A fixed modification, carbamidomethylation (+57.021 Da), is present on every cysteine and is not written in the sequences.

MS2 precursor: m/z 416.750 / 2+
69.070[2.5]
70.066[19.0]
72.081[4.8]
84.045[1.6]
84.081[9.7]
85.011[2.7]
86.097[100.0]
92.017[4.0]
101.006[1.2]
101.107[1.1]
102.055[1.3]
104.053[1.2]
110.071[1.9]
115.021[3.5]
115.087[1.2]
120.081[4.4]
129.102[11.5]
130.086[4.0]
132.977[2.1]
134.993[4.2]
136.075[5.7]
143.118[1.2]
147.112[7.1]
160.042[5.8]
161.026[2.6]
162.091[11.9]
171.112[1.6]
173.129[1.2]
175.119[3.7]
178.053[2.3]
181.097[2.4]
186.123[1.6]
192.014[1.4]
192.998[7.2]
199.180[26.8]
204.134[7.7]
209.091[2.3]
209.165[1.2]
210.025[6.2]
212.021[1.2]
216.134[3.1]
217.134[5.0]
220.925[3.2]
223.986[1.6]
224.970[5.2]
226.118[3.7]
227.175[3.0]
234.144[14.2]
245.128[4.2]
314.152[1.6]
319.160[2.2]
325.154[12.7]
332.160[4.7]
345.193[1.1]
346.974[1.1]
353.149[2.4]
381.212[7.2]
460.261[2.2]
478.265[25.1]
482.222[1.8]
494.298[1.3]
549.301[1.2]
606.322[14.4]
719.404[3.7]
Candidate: IIGAPFSK
ID confidence: high
PTMs: none
Formula: C40H65N9O10
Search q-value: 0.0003
Measured neutral mass: 831.485 Da
Order taken from the database: none
Marked peaks: 86.097: imm(L/I) | 199.180: a2 | 478.265: y4 | 70.066: imm(P) | 606.322: y6 | 234.144: y2 | 129.102: y1-H2O | 84.081: imm(K-NH3) | 381.212: y3 | 147.112: y1 | 217.134: int PF-CO | 332.160: int PFS | 120.081: imm(F) | 245.128: int PF | 130.086: y1-NH3 | 719.404: y7 | 226.118: int GAP | 216.134: y2-H2O | 227.175: b2 | 171.112: int IG | 549.301: y5 | 209.165: b2-H2O | 143.118: int IG-CO | 101.107: imm(K)

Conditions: The sample material stems from Homo sapiens. The sample: material: eccrine sweat; clinical group: healthy. Protease: trypsin. Instrument: Q Exactive Plus. Multiply charged fragments may be listed at their singly charged m/z, since the data were charge-deconvoluted.